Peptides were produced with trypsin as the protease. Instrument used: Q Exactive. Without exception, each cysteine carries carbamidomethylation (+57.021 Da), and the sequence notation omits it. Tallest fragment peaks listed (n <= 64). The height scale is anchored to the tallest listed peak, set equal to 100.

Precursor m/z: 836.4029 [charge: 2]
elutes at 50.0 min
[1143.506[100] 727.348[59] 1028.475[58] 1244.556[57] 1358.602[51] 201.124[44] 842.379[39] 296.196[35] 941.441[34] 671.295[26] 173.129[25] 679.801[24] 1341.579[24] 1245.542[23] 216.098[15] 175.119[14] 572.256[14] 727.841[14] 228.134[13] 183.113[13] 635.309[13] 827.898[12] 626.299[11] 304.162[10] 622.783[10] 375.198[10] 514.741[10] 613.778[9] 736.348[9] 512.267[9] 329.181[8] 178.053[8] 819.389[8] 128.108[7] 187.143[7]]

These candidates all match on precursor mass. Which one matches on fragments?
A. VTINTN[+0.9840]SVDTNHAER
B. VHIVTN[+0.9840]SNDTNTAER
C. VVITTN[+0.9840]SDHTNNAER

A - VTINTN[+0.9840]SVDTNHAER. Count the b and y ions that match: 18 for A, 3 for B and 3 for C.

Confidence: very strong, 99%
Peak annotations:
mz,ion
175.12,y1
304.16,y2
375.20,y3
512.27,y4
626.30,y5
727.35,y6
842.38,y7
941.44,y8
1028.48,y9
514.74,y9(2+)
1143.51,y10
572.26,y10(2+)
1244.56,y11
622.78,y11(2+)
1358.60,y12
679.80,y12(2+)
736.35,y13(2+)
201.12,b2
613.78,y11-H2O(2+)
1341.58,y12-NH3
671.30,y12-NH3(2+)
727.84,y13-NH3(2+)
183.11,b2-H2O
296.20,b3-H2O
173.13,a2
827.90,parent-NH3(2+)
216.10,internal NT
228.13,internal IN
329.18,internal TIN